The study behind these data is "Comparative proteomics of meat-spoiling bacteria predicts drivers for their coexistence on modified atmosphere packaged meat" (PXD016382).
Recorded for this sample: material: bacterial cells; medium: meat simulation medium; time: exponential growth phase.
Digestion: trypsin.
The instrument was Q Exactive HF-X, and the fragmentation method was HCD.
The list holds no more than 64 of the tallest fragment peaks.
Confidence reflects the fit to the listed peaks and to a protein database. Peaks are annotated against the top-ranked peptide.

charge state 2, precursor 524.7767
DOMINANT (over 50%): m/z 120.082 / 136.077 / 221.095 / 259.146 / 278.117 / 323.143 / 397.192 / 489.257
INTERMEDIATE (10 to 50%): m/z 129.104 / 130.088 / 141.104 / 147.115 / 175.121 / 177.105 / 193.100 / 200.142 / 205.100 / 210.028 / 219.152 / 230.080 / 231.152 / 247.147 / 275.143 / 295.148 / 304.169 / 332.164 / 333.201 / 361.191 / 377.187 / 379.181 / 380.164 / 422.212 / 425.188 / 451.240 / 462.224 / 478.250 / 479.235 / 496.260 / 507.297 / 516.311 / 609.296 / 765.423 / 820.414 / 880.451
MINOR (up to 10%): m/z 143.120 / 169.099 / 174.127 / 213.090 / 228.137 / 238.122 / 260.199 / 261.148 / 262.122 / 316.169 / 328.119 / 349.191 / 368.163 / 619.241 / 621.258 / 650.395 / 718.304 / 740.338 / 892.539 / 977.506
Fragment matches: 147.115 (y1 +K); 260.199 (y2 +I); 650.395 (y5 +YQV); 765.423 (y6 +D); 880.451 (y7 +D); 977.506 (y8 +P); 489.257 (y8++); 169.099 (b2 +AP); 129.104 (y1-H2O); 130.088 (y1-NH3); 141.104 (a2); 136.077 (immonium Y)
Proposed peptide: APDDYQVIK (0.99)
Modified residues: none | Molecular formula: C47H73N11O16 | Intensity explained: 18% | Backbone bonds with an ion: 6 of 8 | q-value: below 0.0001 | Neutral mass: 1047.539 Da | Order not shown by the fragments: Y5-V7